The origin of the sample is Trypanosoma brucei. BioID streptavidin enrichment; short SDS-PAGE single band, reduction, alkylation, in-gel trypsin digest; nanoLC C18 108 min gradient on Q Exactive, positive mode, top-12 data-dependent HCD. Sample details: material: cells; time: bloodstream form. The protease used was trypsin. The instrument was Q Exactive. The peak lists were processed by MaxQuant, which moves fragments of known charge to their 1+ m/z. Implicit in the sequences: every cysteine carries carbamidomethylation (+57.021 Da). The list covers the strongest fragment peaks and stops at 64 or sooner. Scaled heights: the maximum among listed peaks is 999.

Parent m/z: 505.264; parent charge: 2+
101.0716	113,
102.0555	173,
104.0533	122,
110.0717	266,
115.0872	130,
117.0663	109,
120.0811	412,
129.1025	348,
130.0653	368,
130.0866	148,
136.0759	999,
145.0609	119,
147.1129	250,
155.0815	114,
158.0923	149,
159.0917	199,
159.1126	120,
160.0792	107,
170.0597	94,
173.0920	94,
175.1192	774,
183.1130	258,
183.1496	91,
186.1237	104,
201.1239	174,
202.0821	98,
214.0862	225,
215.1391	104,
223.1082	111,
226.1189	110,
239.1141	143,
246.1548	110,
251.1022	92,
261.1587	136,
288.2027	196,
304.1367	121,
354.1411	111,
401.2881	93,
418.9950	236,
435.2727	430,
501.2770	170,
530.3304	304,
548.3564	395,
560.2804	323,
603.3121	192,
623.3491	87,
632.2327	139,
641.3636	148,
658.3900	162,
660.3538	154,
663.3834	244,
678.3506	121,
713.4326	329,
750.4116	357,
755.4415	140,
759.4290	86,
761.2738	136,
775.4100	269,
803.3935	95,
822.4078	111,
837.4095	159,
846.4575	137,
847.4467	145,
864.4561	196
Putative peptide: GSNSDIFIR isolated at M+1 (0.90) or YSVIDDAVK (0.05)
Mods: none; Theoretical neutral mass: 1007.5036 Da; Matched intensity: 27%; Backbone bonds with an ion: 7 of 8; Precursor neutral mass: 1008.513 Da (M+1 peak)
Interpreted peaks (top candidate):
175.1192 → y1
288.2027 → y2
435.2727 → y3
548.3564 → y4
663.3834 → y5
750.4116 → y6
864.4561 → y7
145.0609 → b2
158.0923 → y1-NH3
117.0663 → a2
120.0811 → imm F